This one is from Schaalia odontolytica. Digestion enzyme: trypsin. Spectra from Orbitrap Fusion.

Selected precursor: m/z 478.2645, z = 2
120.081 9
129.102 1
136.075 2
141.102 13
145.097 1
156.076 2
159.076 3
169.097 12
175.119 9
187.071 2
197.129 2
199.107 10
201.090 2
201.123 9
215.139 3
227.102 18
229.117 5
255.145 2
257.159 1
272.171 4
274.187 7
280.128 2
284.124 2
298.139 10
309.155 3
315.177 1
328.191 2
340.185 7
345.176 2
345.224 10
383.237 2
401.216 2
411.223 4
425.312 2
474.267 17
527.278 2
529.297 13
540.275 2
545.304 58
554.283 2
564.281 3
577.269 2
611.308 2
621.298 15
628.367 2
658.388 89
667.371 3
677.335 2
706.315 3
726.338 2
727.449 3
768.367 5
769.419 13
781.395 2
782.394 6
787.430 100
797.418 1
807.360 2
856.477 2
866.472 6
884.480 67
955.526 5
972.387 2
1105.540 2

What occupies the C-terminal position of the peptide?
Arginine, symbol R.

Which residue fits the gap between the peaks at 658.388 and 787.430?
The distance between the peaks is 129.042, which fits the residue mass of glutamate (E), 129.043.

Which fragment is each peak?
m/z 141.102: a_2
m/z 169.097: b_2
m/z 175.119: y_1
m/z 199.107: int(PE-CO)
m/z 227.102: int(PE)
m/z 257.159: y_2-NH3
m/z 274.187: y_2
m/z 280.128: b_3-H2O
m/z 298.139: b_3
m/z 340.185: int(PEL)
m/z 345.224: y_3
m/z 411.223: b_4
m/z 474.267: y_4
m/z 545.304: y_5
m/z 611.308: b_6
m/z 658.388: y_6
m/z 769.419: y_7-H2O
m/z 787.430: y_7
m/z 866.472: y_8-H2O
m/z 884.480: y_8
m/z 955.526: precursor

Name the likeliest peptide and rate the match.
APELAEAVR [0.99]